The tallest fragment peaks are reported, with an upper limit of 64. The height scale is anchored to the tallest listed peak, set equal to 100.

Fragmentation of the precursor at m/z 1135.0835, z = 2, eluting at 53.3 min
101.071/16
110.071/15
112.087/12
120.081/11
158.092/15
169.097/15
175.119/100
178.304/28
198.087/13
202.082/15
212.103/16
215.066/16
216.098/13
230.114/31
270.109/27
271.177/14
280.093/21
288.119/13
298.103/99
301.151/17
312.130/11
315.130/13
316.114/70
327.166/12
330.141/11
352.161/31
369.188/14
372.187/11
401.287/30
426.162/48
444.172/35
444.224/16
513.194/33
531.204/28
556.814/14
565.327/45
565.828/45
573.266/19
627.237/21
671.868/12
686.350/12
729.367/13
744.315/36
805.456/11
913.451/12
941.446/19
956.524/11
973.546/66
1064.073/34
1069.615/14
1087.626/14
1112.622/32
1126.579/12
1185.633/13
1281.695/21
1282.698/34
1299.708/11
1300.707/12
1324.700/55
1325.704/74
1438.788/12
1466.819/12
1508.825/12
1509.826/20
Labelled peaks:
Q immonium	101.071
R-NH3 immonium	112.087
F immonium	120.081
y1-NH3	158.092
int(PA)	169.097
y1	175.119
int(QS-H2O)	198.087
int(SN)	202.082
int(TQ-H2O)	212.103
b2	215.066
int(QS)	216.098
int(TQ)	230.114
y2-NH3	271.177
a3	288.119
b3-H2O	298.103
int(ATQ)	301.151
int(QSN-H2O)	312.130
b3	316.114
int(QSN)	330.141
int(PDR)	369.188
int(SNVA)	372.187
y3	401.287
b4-H2O	426.162
b4	444.172
int(PAFQ)	444.224
b5-H2O	513.194
b5	531.204
int(PAFQE)	573.266
b6-H2O	627.237
int(PAFQEL)	686.350
b7	744.315
y6	805.456
y8-NH3	956.524
y8	973.546
y9-NH3	1112.622
precursor-NH3++	1126.579
y11-NH3	1324.700
y11-NH3 13C	1325.704
y13-NH3	1508.825
y13-NH3 13C	1509.826
Rank 1: (+27.99)-DATQSNVAIPDRPAFQELIR (low, 40%) / something unlisted (low, 60%)

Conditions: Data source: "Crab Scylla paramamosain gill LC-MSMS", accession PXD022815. This sample is of Scylla paramamosain origin. Label-free proteomics of mud crab gills to study responses to low (5 ppt) and high (33 ppt) salinity compared with 25 ppt control, after 6 hours and 10 days of exposure. Three individuals per group were sampled. enzyme=trypsin. Fragment spectra were generated by HCD and measured on Orbitrap Fusion Lumos.